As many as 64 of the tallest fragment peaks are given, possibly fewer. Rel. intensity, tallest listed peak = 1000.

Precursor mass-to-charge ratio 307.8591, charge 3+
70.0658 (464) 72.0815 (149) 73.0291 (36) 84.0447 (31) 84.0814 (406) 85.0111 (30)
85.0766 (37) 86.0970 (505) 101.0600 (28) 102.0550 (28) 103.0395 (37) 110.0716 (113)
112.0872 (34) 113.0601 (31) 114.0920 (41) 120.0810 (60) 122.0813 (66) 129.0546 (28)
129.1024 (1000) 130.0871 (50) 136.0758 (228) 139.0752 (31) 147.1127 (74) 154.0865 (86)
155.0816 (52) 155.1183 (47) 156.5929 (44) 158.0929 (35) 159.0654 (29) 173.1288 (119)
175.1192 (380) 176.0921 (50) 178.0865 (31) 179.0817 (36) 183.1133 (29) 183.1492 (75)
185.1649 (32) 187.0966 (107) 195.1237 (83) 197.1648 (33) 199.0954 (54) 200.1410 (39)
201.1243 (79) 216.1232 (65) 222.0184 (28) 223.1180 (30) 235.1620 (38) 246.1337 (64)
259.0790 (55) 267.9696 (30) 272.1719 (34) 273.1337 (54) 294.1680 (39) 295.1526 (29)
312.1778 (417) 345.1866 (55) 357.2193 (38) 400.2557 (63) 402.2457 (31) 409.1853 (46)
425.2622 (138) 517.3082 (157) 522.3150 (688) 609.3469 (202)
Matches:
  AKLSPIHR	good, 95%
Mods: none; Elemental formula: C41H72N14O10; Mass error: -0.1 ppm; Intensity explained: 53%; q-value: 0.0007; Organism: Saccharomyces cerevisiae; Observed mass: 920.555 Da
Fragment assignments: Imm-P = 70.07; Imm-K-NH3 = 84.08; Imm-L/I = 86.10; Imm-H = 110.07; Imm-R-NH3 = 112.09; y2^2 = 156.59; y1-NH3 = 158.09; int. LS-CO = 173.13; y1 = 175.12; b2-NH3 = 183.11; b2 = 200.14; int. LS = 201.12; y2-H2O = 294.17; y2-NH3 = 295.15; y2 = 312.18; b4 = 400.26; y3 = 425.26; y4 = 522.32; y5 = 609.35

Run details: The study's record names Chlamydomonas reinhardtii and Saccharomyces cerevisiae. Proteins were digested with trypsin. Instrument used: Q Exactive HF. Fragment m/z values are singly charged equivalents where a charge could be assigned, and as recorded otherwise.